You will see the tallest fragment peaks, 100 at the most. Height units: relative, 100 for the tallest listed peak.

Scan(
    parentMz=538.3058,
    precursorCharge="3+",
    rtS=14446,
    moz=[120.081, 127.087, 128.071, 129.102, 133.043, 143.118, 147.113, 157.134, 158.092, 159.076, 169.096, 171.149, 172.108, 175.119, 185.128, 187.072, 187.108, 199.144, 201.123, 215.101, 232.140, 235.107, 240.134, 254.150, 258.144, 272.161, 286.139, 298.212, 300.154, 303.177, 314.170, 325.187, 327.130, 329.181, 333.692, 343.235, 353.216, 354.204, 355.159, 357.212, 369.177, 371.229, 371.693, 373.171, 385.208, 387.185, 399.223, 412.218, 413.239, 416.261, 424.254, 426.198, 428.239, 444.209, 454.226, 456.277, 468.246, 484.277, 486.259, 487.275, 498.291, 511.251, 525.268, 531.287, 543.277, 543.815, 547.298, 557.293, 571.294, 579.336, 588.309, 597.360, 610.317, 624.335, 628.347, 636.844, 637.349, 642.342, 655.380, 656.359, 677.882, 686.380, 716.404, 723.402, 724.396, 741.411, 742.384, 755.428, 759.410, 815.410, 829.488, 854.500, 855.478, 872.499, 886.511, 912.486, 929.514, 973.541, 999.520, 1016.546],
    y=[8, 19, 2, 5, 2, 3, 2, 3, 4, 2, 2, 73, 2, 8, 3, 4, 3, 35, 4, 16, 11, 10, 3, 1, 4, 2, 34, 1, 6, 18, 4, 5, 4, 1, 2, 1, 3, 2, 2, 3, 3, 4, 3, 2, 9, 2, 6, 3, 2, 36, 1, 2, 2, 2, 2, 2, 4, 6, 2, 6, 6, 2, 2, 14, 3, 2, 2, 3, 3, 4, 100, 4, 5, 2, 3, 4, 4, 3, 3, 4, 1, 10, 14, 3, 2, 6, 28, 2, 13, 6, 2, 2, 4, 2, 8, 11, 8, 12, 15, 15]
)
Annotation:
y1 175.119
y2 232.140
y3 303.177
y4 416.261
y5 531.287
y6 588.309
y7 759.410
y8 872.499
y9 929.514
y10 1016.546
b2 199.144
b3 298.212
b4 413.239
b5 484.277
b6 597.360
b8 741.411
b9 854.500
y1-NH3 158.092
y7-NH3 742.384
y7-NH3^2 371.693
y8-NH3^2 428.239
y9-NH3 912.486
y10-NH3 999.520
b8-H2O 723.402
a2 171.149
a5 456.277
internal-AL-CO 157.134
internal-DA-CO 159.076
internal-AL 185.128
internal-DA 187.072
internal-VD-CO 187.108
internal-LS 201.123
internal-VD 215.101
internal-LSG-H2O 240.134
internal-ALS-H2O 254.150
internal-LSG 258.144
internal-ALS 272.161
internal-VDA 286.139
internal-DAL 300.154
internal-VVD 314.170
internal-ALSG 329.181
internal-LSGL 371.229
internal-VVDA 385.208
internal-DALS 387.185
internal-VDAL 399.223
Peptide call: VVVDALSGLK(carb)GDLAGR
Probability: 95%
Chemical formula: C69H121N21O23; Error: +0.7 ppm; Bonds covered: 14 of 15; Source protein: Creatine kinase U-type, mitochondrial (CKMT1A, P12532); Location: 190-205; Taxon: Homo sapiens

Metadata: The specimen is from Homo sapiens. Conditions of this sample: strain: LoVo. The proteins had been digested by trypsin. Fragmentation method: HCD.